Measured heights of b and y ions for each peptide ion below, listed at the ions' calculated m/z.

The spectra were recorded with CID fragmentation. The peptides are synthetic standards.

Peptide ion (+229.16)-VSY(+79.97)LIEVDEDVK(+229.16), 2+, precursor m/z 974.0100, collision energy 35
329.239 (0.08) (b(1)),
376.276 (0.22) (y(1)),
416.271 (0.03) (b(2)),
475.344 (0.36) (y(2)),
588.321 (0.03) (y(8)++),
590.371 (0.07) (y(3)),
659.300 (0.06) (b(3)),
719.414 (0.31) (y(4)),
766.378 (0.03) (y(10)++),
772.384 (0.15) (b(4)),
809.894 (0.06) (y(11)++),
834.441 (0.18) (y(5)),
885.468 (0.28) (b(5)),
933.509 (1.00) (y(6)),
1014.511 (0.22) (b(6)),
1062.552 (0.18) (y(7)),
1113.579 (0.16) (b(7)),
1175.636 (0.10) (y(8)),
1228.606 (0.29) (b(8)),
1288.720 (0.07) (y(9)),
1357.649 (0.06) (b(9)),
1472.676 (0.28) (b(10)),
1531.749 (0.02) (y(10)),
1571.744 (0.09) (b(11)),
1618.781 (0.11) (y(11))

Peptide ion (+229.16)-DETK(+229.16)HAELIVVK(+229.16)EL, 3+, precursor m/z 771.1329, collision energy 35
309.705 (0.01) (y(3)++),
345.197 (0.30) (b(1)),
408.773 (0.03) (y(5)++),
465.315 (0.04) (y(6)++),
466.776 (0.08) (b(4)++),
474.240 (0.11) (b(2)),
521.857 (0.18) (y(7)++),
535.306 (0.35) (b(5)++),
570.824 (0.29) (b(6)++),
575.287 (0.09) (b(3)),
586.379 (0.05) (y(8)++),
618.402 (0.30) (y(3)),
621.897 (0.18) (y(9)++),
635.346 (0.92) (b(7)++),
690.427 (0.15) (y(10)++),
691.888 (0.87) (b(8)++),
717.471 (1.00) (y(4)),
748.430 (0.98) (b(9)++),
797.964 (0.30) (b(10)++),
816.539 (0.44) (y(5)),
847.498 (0.19) (b(11)++),
869.056 (0.05) (y(11)++),
919.579 (0.15) (y(12)++),
929.623 (0.26) (y(6)),
932.545 (0.05) (b(4)),
984.101 (0.24) (y(13)++),
1026.127 (0.02) (b(12)++),
1042.707 (0.24) (y(7)),
1069.604 (0.19) (b(5)),
1090.648 (0.02) (b(13)++),
1140.641 (0.02) (b(6)),
1171.750 (0.16) (y(8)),
1242.787 (0.10) (y(9)),
1269.684 (0.02) (b(7)),
1379.846 (0.04) (y(10)),
1382.768 (0.10) (b(8)),
1495.852 (0.02) (b(9)),
1693.989 (0.01) (b(11))

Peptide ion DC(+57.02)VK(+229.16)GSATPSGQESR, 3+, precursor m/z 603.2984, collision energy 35
175.119 (0.02) (y(1)),
260.130 (0.01) (y(4)++),
262.151 (0.07) (y(2)),
276.065 (0.06) (b(2)),
288.640 (0.01) (y(5)++),
332.156 (0.01) (y(6)++),
366.699 (0.14) (b(4)++),
375.133 (0.06) (b(3)),
380.683 (0.41) (y(7)++),
391.194 (0.03) (y(3)),
395.210 (0.13) (b(5)++),
431.207 (0.21) (y(8)++),
438.726 (0.31) (b(6)++),
466.725 (0.11) (y(9)++),
474.245 (0.26) (b(7)++),
510.241 (0.20) (y(10)++),
519.252 (0.05) (y(4)),
524.768 (0.67) (b(8)++),
538.752 (0.08) (y(11)++),
573.295 (0.16) (b(9)++),
576.274 (0.20) (y(5)),
616.811 (0.04) (b(10)++),
645.321 (0.04) (b(11)++),
663.306 (0.13) (y(6)),
709.351 (0.05) (b(12)++),
717.381 (0.12) (y(12)++),
732.391 (0.06) (b(4)),
760.358 (1.00) (y(7)),
766.915 (0.12) (y(13)++),
773.872 (0.08) (b(13)++),
789.413 (0.10) (b(5)),
817.388 (0.05) (b(14)++),
861.406 (0.29) (y(8)),
876.445 (0.05) (b(6)),
932.443 (0.09) (y(9)),
947.482 (0.06) (b(7)),
1019.475 (0.02) (y(10)),
1048.529 (0.09) (b(8)),
1076.497 (0.03) (y(11))

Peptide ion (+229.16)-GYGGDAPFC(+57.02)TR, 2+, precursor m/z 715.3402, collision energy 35
287.192 (0.03) (b(1)),
376.181 (0.01) (y(6)++),
450.255 (0.04) (b(2)),
507.276 (0.02) (b(3)),
564.298 (0.02) (b(4)),
679.325 (0.99) (b(5)),
680.318 (0.24) (y(5)),
750.362 (0.14) (b(6)),
751.356 (1.00) (y(6)),
923.404 (0.01) (y(8)),
980.425 (0.05) (y(9)),
994.483 (0.05) (b(8)),
1143.489 (0.03) (y(10)),
1154.514 (0.03) (b(9)),
1255.562 (0.02) (b(10))

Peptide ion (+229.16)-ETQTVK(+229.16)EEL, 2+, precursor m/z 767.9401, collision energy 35
359.213 (0.20) (b(1)),
460.260 (0.09) (b(2)),
538.313 (0.03) (y(7)++),
573.350 (0.40) (b(6)++),
588.319 (0.16) (b(3)),
588.837 (0.04) (y(8)++),
637.871 (0.69) (b(7)++),
689.367 (0.29) (b(4)),
702.393 (1.00) (b(8)++),
747.445 (0.31) (y(4)),
788.435 (0.16) (b(5)),
846.513 (0.12) (y(5)),
947.561 (0.21) (y(6)),
1075.620 (0.10) (y(7)),
1176.667 (0.32) (y(8))

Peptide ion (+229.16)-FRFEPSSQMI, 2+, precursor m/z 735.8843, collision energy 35
263.142 (0.02) (y(2)),
377.239 (0.01) (b(1)),
391.201 (0.02) (y(3)),
453.755 (0.01) (b(5)++),
478.233 (0.02) (y(4)),
497.271 (0.04) (b(6)++),
533.340 (0.04) (b(2)),
540.787 (0.04) (b(7)++),
547.769 (0.07) (y(9)++),
604.817 (0.55) (b(8)++),
662.318 (0.17) (y(6)),
670.337 (1.00) (b(9)++),
680.408 (0.09) (b(3)),
791.360 (0.01) (y(7)),
809.451 (0.25) (b(4)),
993.536 (0.02) (b(6)),
1080.568 (0.04) (b(7)),
1094.530 (0.01) (y(9)),
1208.626 (0.11) (b(8)),
1339.667 (0.02) (b(9))